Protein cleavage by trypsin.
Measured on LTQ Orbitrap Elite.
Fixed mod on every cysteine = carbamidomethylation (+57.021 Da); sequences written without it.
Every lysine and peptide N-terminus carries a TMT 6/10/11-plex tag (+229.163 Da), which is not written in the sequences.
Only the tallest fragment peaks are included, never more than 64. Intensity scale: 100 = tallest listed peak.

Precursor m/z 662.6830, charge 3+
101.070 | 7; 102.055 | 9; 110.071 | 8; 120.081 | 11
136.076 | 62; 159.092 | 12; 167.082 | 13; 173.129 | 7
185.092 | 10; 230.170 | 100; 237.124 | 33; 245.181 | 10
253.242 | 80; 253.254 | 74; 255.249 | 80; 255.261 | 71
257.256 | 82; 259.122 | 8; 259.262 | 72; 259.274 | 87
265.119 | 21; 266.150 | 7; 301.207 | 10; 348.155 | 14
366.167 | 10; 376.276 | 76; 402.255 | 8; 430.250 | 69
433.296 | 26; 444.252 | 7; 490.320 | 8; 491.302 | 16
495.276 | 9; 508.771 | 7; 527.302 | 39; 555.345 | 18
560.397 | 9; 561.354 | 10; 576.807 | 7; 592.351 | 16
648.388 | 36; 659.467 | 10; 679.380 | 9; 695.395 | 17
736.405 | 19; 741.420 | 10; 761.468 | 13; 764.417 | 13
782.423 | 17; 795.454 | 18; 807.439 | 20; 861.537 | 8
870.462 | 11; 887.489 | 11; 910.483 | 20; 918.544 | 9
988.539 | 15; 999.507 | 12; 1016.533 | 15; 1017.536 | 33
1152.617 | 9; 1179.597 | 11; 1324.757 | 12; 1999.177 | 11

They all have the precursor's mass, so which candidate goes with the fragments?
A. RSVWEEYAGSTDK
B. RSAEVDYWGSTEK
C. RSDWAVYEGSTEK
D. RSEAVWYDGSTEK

A
Matched ions (b and y): 11 for A, 2 for B, 1 for C and 1 for D.

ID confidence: 0.99
Matched peaks: 376.276: y1+, 491.302: y2+, 592.351: y3+, 679.380: y4+, 736.405: y5+, 807.439: y6+, 887.489: b5+, 444.252: b5++, 1016.533: b6+, 508.771: b6++, 1179.597: b7+, 555.345: b3-NH3+, 741.420: b4-NH3+, 870.462: b5-NH3+, 999.507: b6-NH3+, 988.539: a6+, 102.055: E immonium, 136.076: Y immonium, 159.092: W immonium, 230.170: whole tag